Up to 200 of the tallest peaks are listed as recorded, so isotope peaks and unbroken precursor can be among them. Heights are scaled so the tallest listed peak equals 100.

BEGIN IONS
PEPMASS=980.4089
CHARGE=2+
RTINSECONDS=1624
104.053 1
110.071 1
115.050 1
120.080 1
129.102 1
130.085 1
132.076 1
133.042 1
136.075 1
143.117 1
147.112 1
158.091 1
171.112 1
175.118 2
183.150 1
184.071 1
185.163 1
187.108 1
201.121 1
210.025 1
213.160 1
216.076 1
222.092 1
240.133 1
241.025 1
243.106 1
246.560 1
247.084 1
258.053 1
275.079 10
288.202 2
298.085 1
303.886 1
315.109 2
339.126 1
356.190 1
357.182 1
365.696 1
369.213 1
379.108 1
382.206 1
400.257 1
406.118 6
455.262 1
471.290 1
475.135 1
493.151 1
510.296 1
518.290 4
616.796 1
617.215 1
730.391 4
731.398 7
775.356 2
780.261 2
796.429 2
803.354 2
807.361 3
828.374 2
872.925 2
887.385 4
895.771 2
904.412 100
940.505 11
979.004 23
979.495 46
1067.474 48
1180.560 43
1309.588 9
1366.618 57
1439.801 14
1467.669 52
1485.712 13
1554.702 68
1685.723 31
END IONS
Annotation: 175.118 y1, 288.202 y2, 518.290 y4, 807.361 y6, 904.412 y7, 1067.474 y8, 1180.560 y9, 1309.588 y10, 1366.618 y11, 1467.669 y12, 1554.702 y13, 1685.723 y14, 275.079 b2, 406.118 b3, 493.151 b4, 780.261 b7, 158.091 y1-17, 887.385 y7-17, 258.053 b2-17, 475.135 b4-18, 247.084 a2, 379.108 int. C[+57.0215]MS, 617.215 int. PC[+57.0215]ETE, 104.053 imm(M), 133.042 imm(C(cam)), 136.075 imm(Y)
Putative peptide: NC[+57.0215]MSTGELYPC[+57.0215]ETELR (99%)
PTMs: carbamidomethylation on C2 and carbamidomethylation on C11 | Formula: C79H126N22O30S3 | Calculated monoisotopic mass: 1958.8172 Da | Precursor mass error: -7.1 ppm | Cleavages seen: 12 of 15 | From protein: 3-isopropylmalate dehydratase (A6XGU6) | Location: 108-123 | Neutral mass: 1958.803 Da

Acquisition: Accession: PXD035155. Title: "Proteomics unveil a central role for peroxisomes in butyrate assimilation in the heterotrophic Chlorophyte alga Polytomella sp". Species of origin: Polytomella sp. SAG 198.80. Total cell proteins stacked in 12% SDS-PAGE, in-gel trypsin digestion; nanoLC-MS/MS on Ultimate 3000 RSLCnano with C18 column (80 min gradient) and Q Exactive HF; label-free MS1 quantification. Sample details: strain: SAG 198.80; material: cells; medium: HAP medium with acetate (1 gC/L); time: exponential growth phase. Digestion was done with trypsin. Data acquired on Q Exactive HF.